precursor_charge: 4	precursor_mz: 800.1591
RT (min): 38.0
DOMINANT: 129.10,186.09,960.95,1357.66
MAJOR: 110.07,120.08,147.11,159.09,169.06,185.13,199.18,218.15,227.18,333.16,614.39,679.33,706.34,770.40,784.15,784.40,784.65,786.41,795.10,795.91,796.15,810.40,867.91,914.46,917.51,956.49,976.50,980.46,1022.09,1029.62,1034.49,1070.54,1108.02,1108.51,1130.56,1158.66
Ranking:
  DGVSVAKEIELEDKFENMGAQM[+15.9949]VKEVASK [less likely, 30%]
  DGVSVAKEIELEDKFENM[+15.9949]GAQMVKEVASK [less likely, 30%]
The doubt is over which residue is modified.
Measured neutral mass: 3196.607 Da
Peak identities under the best match:
147.11  y1
786.41  b8
129.10  y1-H2O
784.15  prec-CH4SO 4+
795.91  prec-NH3 4+
120.08  imm(F)
784.40  prec-CH4SO 4+ M+1
784.65  prec-CH4SO 4+ M+2
Apparently also in the isolation window: GQFFWDYVSAENSVGFHNPAK/3 at m/z 800.71, with b2 186.09, y2 218.15, b3 333.16, y7 770.40, y9 956.49, y10 1070.54

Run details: Species listed for the study: Nitratidesulfovibrio vulgaris str. Hildenborough and Methanococcus maripaludis S2. Proteins were cut into peptides with trypsin. Which instrument and fragmentation? Orbitrap Exploris 480 and HCD.